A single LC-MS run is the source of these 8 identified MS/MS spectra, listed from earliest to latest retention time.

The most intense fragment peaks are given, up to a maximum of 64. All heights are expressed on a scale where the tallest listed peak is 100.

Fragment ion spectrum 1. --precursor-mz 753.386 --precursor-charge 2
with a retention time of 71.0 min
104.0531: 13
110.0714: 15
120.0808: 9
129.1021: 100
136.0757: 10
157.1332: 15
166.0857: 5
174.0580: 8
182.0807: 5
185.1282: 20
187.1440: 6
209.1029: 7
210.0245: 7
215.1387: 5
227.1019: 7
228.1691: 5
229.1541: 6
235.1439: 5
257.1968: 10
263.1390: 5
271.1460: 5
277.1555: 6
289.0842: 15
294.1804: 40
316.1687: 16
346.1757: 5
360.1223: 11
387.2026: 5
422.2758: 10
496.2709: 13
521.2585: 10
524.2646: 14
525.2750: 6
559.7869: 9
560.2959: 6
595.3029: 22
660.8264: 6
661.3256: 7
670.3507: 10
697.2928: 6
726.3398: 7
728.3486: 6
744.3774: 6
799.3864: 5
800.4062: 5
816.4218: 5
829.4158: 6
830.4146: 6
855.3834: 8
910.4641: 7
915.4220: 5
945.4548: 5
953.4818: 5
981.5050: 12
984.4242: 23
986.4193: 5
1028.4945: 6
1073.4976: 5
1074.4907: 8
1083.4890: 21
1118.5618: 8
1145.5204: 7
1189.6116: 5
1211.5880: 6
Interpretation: ALMAHAMEEVKKF at M+1
Probability correct: 99%
Annotation: {"immonium M": 104.0531, "immonium H": 110.0714, "immonium F": 120.0808, "a2": 157.1332, "y1": 166.0857, "b2": 185.1282, "int AH": 209.1029, "int VK": 228.1691, "int KK": 257.1968, "y2-17": 277.1555, "y2": 294.1804, "b3": 316.1687, "b4": 387.2026, "y3": 422.2758, "a5": 496.2709, "b5": 524.2646, "y9(2+)": 559.7869, "b6": 595.3029, "y11(2+)": 660.8264, "y11(2+) M+1": 661.3256, "b12(2+)": 670.3507, "b7": 726.3398, "p-17(2+)": 744.3774, "b8": 855.3834, "y7": 910.4641, "y8": 981.5050, "b9": 984.4242, "b10": 1083.4890, "y9": 1118.5618, "y10": 1189.6116, "b11": 1211.5880}

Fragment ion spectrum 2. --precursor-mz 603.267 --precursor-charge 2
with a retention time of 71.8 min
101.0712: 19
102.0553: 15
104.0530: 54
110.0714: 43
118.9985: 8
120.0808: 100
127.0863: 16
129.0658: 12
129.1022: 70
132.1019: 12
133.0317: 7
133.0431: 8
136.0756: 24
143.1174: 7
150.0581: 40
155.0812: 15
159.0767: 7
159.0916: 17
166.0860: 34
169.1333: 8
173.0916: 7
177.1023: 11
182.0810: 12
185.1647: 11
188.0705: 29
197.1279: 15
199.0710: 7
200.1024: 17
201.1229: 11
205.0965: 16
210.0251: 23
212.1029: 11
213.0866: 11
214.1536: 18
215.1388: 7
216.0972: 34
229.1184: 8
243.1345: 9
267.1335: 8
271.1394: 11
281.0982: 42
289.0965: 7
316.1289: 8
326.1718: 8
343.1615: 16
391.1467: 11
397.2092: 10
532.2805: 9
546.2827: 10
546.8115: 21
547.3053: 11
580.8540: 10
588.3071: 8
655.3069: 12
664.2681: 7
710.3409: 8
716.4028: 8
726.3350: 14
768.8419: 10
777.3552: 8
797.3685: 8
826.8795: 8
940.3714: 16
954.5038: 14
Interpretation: SQNPDLAAQMM
Probability correct: 99%
Annotation: {"immonium Q": 101.0712, "immonium M": 104.0530, "y1": 150.0581, "b2-17": 199.0710, "b2": 216.0972, "y2": 281.0982, "y3-18": 391.1467, "b6": 655.3069, "b7": 726.3350, "b8": 797.3685}

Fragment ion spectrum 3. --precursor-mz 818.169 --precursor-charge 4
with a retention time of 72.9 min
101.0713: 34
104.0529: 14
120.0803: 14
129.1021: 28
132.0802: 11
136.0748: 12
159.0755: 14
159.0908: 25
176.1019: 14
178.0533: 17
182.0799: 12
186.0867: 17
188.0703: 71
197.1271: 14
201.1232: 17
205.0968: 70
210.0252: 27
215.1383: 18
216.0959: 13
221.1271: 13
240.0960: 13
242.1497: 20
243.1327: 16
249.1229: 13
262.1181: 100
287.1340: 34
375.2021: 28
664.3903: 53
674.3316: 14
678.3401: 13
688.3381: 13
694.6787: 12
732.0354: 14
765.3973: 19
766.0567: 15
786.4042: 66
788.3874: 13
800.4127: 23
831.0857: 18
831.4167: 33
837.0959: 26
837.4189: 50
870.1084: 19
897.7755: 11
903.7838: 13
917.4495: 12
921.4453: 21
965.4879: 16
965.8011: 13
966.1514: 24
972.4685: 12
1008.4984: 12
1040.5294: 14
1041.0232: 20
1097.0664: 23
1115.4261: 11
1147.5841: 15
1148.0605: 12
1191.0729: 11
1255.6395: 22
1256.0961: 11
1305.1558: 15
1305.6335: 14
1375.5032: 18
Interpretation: ITQQGIKSQHQTKEEQSQITSQVTGQIGW at M+1
Probability correct: 85%
Annotation: {"immonium Q": 101.0713, "immonium W": 159.0908, "b2-18": 197.1271, "y1": 205.0968, "b2": 215.1383, "y2": 262.1181, "int TGQ": 287.1340, "y3": 375.2021, "b20(3+)": 765.3973, "b22(3+)": 837.0959, "b23(3+)": 870.1084, "b24(3+)": 903.7838, "b26(3+)": 965.4879, "b18(2+)": 1040.5294, "b18(2+) M+1": 1041.0232, "b19(2+)": 1097.0664, "b20(2+)": 1147.5841, "y23-18(2+)": 1305.6335}

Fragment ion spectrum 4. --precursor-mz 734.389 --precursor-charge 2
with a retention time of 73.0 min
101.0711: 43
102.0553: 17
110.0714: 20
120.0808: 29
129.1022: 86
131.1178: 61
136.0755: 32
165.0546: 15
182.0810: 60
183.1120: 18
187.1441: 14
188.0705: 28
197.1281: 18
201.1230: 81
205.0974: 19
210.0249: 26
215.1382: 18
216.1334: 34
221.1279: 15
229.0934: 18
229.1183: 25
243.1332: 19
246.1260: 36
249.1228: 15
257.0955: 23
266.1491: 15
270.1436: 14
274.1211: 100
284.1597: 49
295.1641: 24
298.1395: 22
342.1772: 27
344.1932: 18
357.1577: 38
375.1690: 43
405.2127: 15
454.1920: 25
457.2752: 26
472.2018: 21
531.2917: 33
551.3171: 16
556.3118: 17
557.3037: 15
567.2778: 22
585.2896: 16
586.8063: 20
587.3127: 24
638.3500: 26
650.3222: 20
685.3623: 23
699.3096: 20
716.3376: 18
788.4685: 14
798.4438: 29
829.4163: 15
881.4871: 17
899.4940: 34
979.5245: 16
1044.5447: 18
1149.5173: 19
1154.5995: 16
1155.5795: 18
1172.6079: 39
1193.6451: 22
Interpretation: IC[Carbamidomethyl]TINNISKQIY at M+1
Probability correct: 99%
Annotation: {"immonium Q": 101.0711, "immonium Y": 136.0755, "y1": 182.0810, "a2": 246.1260, "b2": 274.1211, "y2": 295.1641, "int INN": 342.1772, "int SKQ": 344.1932, "b3-18": 357.1577, "b3": 375.1690, "y3-18": 405.2127, "int ISKQ": 457.2752, "y4": 551.3171, "b10(2+)": 586.8063, "b10(2+) M+1": 587.3127, "y5": 638.3500, "b6-17": 699.3096, "b6": 716.3376, "b7": 829.4163, "y8": 979.5245, "b9": 1044.5447, "b10-18": 1154.5995, "b10-17": 1155.5795, "b10": 1172.6079, "y10": 1193.6451}

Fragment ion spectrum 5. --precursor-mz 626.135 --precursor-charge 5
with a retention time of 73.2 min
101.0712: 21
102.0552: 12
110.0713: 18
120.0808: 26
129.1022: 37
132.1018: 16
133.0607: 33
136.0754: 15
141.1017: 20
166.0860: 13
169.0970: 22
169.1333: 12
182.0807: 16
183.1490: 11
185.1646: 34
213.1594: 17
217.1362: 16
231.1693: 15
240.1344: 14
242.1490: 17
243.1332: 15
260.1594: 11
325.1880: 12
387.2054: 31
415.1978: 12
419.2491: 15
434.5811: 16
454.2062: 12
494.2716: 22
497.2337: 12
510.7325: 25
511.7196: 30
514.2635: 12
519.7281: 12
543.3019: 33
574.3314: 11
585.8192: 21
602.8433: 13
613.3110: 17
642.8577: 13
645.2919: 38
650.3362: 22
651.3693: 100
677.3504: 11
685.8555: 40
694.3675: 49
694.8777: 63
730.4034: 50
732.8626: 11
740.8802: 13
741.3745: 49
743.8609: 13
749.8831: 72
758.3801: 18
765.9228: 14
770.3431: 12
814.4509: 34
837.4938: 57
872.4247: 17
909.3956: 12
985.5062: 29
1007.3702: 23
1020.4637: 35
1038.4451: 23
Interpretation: QRSASDINLKGEAQPAASPGPSLRSLPHQL at M+1
Probability correct: 99%
Annotation: {"a1": 101.0712, "immonium E": 102.0552, "immonium H": 110.0713, "y1": 132.1018, "int PA-28": 141.1017, "int PA": 169.0970, "int PAA": 240.1344, "y2-18": 242.1490, "y2-17": 243.1332, "y2": 260.1594, "y12(3+)": 434.5811, "y4": 494.2716, "y16(3+)": 543.3019, "y10(2+)": 574.3314, "b11(2+)": 585.8192, "y11(2+)": 602.8433, "y12-17(2+)": 642.8577, "b6": 645.2919, "b12(2+)": 650.3362, "y12(2+)": 651.3693, "b13(2+)": 685.8555, "y14(2+)": 730.4034, "b14-18(2+)": 740.8802, "b14-17(2+)": 741.3745, "b14(2+)": 749.8831, "b7": 758.3801, "y15(2+)": 765.9228, "y16(2+)": 814.4509, "b8": 872.4247, "b9": 985.5062}

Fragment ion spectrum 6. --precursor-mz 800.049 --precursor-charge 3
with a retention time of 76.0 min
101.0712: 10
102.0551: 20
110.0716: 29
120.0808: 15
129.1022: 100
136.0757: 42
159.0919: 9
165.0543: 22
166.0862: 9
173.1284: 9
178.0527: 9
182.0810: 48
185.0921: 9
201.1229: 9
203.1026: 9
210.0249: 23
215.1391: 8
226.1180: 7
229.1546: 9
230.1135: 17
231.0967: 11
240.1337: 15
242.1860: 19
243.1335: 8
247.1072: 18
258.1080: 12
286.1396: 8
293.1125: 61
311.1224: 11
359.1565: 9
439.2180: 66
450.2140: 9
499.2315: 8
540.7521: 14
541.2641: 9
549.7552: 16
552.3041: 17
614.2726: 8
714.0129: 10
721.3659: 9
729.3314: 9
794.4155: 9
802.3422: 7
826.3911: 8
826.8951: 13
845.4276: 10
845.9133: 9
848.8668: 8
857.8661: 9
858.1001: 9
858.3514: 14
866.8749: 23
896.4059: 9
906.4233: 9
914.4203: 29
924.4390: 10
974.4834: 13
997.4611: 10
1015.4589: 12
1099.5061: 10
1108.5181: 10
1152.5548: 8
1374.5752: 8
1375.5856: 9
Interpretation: LSTHTSTGETTEETQELLKEY at M+1
Probability correct: 99%
Annotation: {"immonium Q": 101.0712, "immonium E": 102.0551, "immonium H": 110.0716, "immonium Y": 136.0757, "a2": 173.1284, "y1": 182.0810, "int TT-18": 185.0921, "b2": 201.1229, "int TT": 203.1026, "int EL-28": 215.1391, "int TQ": 230.1135, "int ET": 231.0967, "int LK": 242.1860, "int EL": 243.1335, "int QE": 258.1080, "y2-18": 293.1125, "y2": 311.1224, "int ETQ": 359.1565, "y3": 439.2180, "b10-18(2+)": 499.2315, "b11-18(2+)": 549.7552, "y4": 552.3041, "b12-18(2+)": 614.2726, "b14-18(2+)": 729.3314, "y6": 794.4155, "b15(2+)": 802.3422, "y14-18(2+)": 826.3911, "y14-17(2+)": 826.8951, "b16-18(2+)": 857.8661, "b16-17(2+)": 858.3514, "b16(2+)": 866.8749, "b9-18": 896.4059, "b9": 914.4203, "b10-18": 997.4611, "b10": 1015.4589, "b20-18(2+)": 1099.5061, "b20(2+)": 1108.5181, "b13": 1374.5752, "b13 M+1": 1375.5856}

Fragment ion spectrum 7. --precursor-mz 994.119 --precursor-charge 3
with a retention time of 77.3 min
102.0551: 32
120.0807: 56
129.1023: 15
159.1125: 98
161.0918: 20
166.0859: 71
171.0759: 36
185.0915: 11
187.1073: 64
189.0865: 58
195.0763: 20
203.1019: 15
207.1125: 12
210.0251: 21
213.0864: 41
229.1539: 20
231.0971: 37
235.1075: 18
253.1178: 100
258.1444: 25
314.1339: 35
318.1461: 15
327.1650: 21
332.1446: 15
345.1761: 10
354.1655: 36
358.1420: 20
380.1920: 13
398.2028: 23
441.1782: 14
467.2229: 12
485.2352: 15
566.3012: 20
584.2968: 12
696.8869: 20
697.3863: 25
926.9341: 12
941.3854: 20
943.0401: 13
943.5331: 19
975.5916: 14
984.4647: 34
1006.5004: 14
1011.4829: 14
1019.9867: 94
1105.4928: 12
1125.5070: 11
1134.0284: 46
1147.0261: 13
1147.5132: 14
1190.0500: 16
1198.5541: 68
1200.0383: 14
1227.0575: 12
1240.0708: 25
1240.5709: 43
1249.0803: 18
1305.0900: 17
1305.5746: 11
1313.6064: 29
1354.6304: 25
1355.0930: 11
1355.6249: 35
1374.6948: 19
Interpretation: SVASASVIEKQNLEGDHSDAPMETETSF at M+1
Probability correct: 90%
Annotation: {"immonium E": 102.0551, "immonium F": 120.0807, "a2": 159.1125, "int TS-28": 161.0918, "y1": 166.0859, "int TS-18": 171.0759, "b2": 187.1073, "int TS": 189.0865, "int ET-28": 203.1019, "int ET-18": 213.0864, "int ET": 231.0971, "y2-18": 235.1075, "y2": 253.1178, "b3": 258.1444, "int TET-18": 314.1339, "b4-18": 327.1650, "int TET": 332.1446, "b4": 345.1761, "y3": 354.1655, "int PME": 358.1420, "b5-18": 398.2028, "b6-18": 485.2352, "b7-18": 584.2968, "b8-18": 697.3863, "y8": 941.3854, "b19(2+)": 984.4647, "b20(2+)": 1019.9867, "b22(2+)": 1134.0284, "b23-17(2+)": 1190.0500, "b23(2+)": 1198.5541, "b24-18(2+)": 1240.0708, "b24-17(2+)": 1240.5709, "b24(2+)": 1249.0803, "b25-17(2+)": 1305.0900, "b25(2+)": 1313.6064}

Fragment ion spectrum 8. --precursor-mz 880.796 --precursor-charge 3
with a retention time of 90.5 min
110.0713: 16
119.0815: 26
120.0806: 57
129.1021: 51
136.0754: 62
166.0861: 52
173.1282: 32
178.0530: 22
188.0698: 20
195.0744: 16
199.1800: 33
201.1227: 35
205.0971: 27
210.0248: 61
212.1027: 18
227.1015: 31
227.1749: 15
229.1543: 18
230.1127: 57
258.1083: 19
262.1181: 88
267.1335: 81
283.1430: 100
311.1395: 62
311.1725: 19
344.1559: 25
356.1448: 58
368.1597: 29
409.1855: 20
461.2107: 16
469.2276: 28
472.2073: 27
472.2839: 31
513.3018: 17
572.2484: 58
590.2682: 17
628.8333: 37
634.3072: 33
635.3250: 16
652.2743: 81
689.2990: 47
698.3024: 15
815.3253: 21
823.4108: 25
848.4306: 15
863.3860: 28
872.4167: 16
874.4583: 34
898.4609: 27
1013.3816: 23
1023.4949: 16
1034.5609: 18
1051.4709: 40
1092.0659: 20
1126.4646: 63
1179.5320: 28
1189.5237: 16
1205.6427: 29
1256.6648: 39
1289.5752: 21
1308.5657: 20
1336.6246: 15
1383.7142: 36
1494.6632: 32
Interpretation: TQNIDGLERVSGIPASKLVEAHGTF at M+1
Probability correct: 90%
Annotation: {"immonium H": 110.0713, "immonium F": 120.0806, "y1": 166.0861, "b2-18": 212.1027, "b2": 230.1127, "y2": 267.1335, "b3": 344.1559, "y4": 461.2107, "y12(2+)": 628.8333, "p-18(3+)": 874.4583, "y20(2+)": 1034.5609, "y21(2+)": 1092.0659, "y23(2+)": 1205.6427, "y12": 1256.6648, "b13": 1383.7142}

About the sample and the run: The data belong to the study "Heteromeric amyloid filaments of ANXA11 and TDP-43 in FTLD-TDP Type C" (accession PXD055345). Sample origin: Homo sapiens. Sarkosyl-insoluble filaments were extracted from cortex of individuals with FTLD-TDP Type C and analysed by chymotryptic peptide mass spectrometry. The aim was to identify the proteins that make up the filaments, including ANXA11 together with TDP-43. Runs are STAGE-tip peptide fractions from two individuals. Sample details: material: prefrontal cortex, sarkosyl-insoluble filament extract; clinical group: FTLD-TDP type C; extract: sarkosyl-insoluble, chymotrypsin digest; fraction: 1. Digestion: chymotrypsin. The peptide ions were fragmented by HCD; the mass spectrometer was Q Exactive Plus.